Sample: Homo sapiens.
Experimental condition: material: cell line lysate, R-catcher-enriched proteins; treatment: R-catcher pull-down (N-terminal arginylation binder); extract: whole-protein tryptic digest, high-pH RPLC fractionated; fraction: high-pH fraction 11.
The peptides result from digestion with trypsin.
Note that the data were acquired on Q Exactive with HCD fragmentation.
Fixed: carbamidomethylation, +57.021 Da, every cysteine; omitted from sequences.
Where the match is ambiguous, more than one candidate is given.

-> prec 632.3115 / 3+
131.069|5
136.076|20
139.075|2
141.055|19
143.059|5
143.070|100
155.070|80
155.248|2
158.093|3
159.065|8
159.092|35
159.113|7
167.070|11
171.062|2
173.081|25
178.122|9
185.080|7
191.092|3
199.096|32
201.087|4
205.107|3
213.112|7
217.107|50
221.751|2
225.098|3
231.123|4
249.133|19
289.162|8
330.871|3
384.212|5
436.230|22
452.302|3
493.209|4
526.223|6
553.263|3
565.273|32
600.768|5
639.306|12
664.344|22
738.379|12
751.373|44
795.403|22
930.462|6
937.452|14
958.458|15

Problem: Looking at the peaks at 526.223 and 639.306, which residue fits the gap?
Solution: The peaks are 113.083 apart, matching leucine or isoleucine (L/I) with residue mass 113.084.

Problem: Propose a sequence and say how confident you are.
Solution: TAHSELVGYWSVEFGGR
Estimated probability: 0.90

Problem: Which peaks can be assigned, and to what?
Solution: {"y7": 751.37, "imm(W)": 159.09, "b4^2+": 199.10, "y5": 565.27, "b8": 795.40, "y4": 436.23, "y6": 664.34, "imm(Y)": 136.08, "b9": 958.46, "y8": 937.45, "b6": 639.31, "b7": 738.38, "y3": 289.16, "a9": 930.46, "b5": 526.22, "int. HS": 225.10, "y1-NH3": 158.09}

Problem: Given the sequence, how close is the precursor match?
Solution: The theoretical m/z is 632.3076, which gives an error of +6.2 ppm.

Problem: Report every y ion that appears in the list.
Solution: y3, y4, y5, y6, y7 and y8.

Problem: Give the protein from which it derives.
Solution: Protein NipSnap homolog 3A (NIPSNAP3A, Q9UFN0), residues 64 to 80.